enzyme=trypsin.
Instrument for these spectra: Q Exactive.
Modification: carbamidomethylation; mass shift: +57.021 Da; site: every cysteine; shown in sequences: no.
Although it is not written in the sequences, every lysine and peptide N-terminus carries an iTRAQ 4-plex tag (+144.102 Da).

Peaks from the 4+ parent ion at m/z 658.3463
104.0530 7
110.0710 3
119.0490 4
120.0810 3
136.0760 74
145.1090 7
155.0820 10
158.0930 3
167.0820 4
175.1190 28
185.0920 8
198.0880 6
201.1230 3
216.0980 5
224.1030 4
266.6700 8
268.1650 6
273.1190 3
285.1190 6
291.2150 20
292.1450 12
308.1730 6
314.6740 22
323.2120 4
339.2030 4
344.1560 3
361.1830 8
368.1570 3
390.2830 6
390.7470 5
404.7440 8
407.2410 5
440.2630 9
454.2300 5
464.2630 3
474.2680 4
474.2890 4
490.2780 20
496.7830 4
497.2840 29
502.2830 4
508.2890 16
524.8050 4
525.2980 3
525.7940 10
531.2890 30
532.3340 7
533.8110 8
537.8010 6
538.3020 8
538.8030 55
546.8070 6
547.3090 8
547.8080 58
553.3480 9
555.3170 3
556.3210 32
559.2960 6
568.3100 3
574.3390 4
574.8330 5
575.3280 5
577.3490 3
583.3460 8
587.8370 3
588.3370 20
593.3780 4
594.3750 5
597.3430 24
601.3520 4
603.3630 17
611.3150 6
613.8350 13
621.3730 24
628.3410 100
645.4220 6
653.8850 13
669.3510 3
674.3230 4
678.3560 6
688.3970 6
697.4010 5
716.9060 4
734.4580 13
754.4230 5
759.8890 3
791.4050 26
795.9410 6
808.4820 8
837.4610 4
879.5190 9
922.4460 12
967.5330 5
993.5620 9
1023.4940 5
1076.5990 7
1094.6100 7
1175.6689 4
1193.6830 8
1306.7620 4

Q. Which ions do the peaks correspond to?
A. {"y1 +K": 291.2150, "y2 +V": 390.2830, "y3 +Y": 553.3480, "y7++": 556.3210, "y8++ +N[+0.9840]": 613.8350, "y9++ +E": 678.3560, "y10++ +Y": 759.8890, "b1 +Y": 308.1730, "b2 +V": 407.2410, "b3 +T": 508.2890, "b4 +L": 621.3730, "b5 +I": 734.4580, "y7-NH3++": 547.8080, "y9-H2O++": 669.3510, "b3-H2O": 490.2780, "b4-H2O": 603.3630, "b8-H2O": 1094.6100, "a4": 593.3780, "N[+0.9840]GKN internal": 559.2960, "immonium Y": 136.0760, "cleaved tag": 145.1090}

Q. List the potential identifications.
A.
- YVTLIYTNYEN[+0.9840]GKNDYVK [0.98]

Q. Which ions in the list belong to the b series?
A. b1, b2, b3, b4 and b5.

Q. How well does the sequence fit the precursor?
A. Error in ppm: -3.0 (calculated m/z 658.3483).

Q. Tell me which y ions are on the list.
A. y1, y2, y3, y7, y8, y9 and y10.